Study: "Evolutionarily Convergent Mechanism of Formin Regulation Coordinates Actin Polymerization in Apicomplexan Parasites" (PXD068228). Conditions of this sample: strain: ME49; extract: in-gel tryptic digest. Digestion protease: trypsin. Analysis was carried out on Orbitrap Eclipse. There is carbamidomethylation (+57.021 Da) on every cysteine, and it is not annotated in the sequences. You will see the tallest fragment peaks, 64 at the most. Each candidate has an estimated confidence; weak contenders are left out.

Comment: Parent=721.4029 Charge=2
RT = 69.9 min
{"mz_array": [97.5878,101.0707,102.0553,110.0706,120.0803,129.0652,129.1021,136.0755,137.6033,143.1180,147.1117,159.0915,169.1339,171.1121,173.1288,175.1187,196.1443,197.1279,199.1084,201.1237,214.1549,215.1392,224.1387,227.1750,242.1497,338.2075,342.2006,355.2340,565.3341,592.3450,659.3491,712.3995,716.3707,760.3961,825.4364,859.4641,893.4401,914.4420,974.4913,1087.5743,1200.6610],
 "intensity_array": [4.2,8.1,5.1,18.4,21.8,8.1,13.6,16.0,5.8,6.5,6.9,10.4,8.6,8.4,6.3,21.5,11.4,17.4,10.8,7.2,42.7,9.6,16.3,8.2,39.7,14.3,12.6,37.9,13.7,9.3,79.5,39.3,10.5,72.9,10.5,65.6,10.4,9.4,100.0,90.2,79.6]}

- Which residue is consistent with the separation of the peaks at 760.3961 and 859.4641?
  The gap is 99.0680, which matches valine (V), residue mass 99.0684.

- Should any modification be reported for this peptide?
  No, nothing to report.

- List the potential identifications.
  QLLLDVTPATAGSR
Reliability: 99%

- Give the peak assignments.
  101.0707	a1+
129.0652	int AG
171.1121	int TP-CO
173.1288	int VT-CO
175.1187	y1+
199.1084	int TP
201.1237	int VT
214.1549	a2+
224.1387	b2-H2O+
227.1750	int LL
242.1497	b2+
338.2075	b3-NH3+
342.2006	int LLD
355.2340	b3+
565.3341	b5-H2O+
659.3491	y7+
712.3995	prec-H2O++
760.3961	y8+
859.4641	y9+
974.4913	y10+
1087.5743	y11+
1200.6610	y12+